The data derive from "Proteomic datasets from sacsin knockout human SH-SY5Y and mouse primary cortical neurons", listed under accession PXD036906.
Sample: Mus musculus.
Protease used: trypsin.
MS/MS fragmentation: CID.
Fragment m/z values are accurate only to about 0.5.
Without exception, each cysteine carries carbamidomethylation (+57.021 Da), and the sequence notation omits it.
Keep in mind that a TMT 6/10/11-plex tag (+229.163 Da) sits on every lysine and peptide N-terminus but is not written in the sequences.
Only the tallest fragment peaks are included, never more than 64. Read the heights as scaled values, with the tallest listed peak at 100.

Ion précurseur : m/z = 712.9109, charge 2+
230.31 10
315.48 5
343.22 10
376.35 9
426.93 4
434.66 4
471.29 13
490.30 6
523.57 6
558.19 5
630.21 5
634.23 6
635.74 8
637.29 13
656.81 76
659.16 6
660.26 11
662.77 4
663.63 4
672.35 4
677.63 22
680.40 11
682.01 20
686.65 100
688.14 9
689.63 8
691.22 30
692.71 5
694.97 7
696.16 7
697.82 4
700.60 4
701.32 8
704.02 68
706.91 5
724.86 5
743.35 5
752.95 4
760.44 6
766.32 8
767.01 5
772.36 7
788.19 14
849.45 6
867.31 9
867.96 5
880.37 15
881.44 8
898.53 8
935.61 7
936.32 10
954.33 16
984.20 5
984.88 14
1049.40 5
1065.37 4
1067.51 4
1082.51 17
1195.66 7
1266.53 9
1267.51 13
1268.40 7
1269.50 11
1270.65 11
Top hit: LQSTEFNK, 99%
Formula: C58[13C]8H107N13[15N]2O19
Monoisotopic mass: 1423.8077 Da
Precursor mass error: -0.3 ppm
Share of listed intensity explained: 30%
Bond coverage: 7 of 7
Organism: Mus musculus
Precursor neutral mass: 1423.807 Da
Identified fragments: 343.22 -> b1+ | 376.35 -> y1+ | 471.29 -> b2+ | 490.30 -> y2+ | 558.19 -> b3+ | 637.29 -> y3+ | 659.16 -> b4+ | 704.02 -> parent-H2O++ | 760.44 -> a5+ | 766.32 -> y4+ | 788.19 -> b5+ | 849.45 -> y5-H2O+ | 867.31 -> y5+ | 935.61 -> b6+ | 936.32 -> y6-H2O+ | 954.33 -> y6+ | 1049.40 -> b7+ | 1082.51 -> y7+